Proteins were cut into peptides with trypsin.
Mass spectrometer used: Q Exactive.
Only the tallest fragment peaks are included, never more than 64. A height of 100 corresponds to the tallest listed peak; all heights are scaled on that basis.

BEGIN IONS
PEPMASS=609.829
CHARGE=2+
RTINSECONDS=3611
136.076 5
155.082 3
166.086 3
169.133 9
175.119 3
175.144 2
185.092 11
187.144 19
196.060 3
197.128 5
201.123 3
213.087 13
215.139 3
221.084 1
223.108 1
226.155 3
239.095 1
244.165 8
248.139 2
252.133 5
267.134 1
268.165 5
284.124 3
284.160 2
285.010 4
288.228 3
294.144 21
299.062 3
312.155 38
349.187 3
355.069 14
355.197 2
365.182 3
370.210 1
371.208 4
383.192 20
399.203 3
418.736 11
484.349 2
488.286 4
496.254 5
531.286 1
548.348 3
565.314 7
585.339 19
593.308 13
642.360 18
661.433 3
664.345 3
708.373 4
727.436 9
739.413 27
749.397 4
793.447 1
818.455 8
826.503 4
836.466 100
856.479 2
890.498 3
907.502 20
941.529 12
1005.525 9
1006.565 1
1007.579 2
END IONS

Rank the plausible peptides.
DPVAPPGPPFPK [99%]

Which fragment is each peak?
int. PG = 155.082, int. PV-CO = 169.133, a2+ = 185.092, int. PV = 197.128, b2+ = 213.087, y2-H2O+ = 226.155, y2+ = 244.165, int. PPG = 252.133, int. PVA = 268.165, a3+ = 284.160, b3-H2O+ = 294.144, b3+ = 312.155, int. PPGP = 349.187, a4+ = 355.197, b4-H2O+ = 365.182, y7++ = 370.210, b4+ = 383.192, int. GPPF = 399.203, y8++ = 418.736, y4+ = 488.286, int. PGPPF = 496.254, y5+ = 585.339, int. PPGPPF = 593.308, y6+ = 642.360, y7+ = 739.413, y8+ = 836.466, y9+ = 907.502, y10+ = 1006.565

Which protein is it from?
Titin (Ttn, A2ASS6), residues 18206 to 18217.

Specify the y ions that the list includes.
y2, y4, y5, y6, y7, y8, y9 and y10.

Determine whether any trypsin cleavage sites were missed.
No site was missed.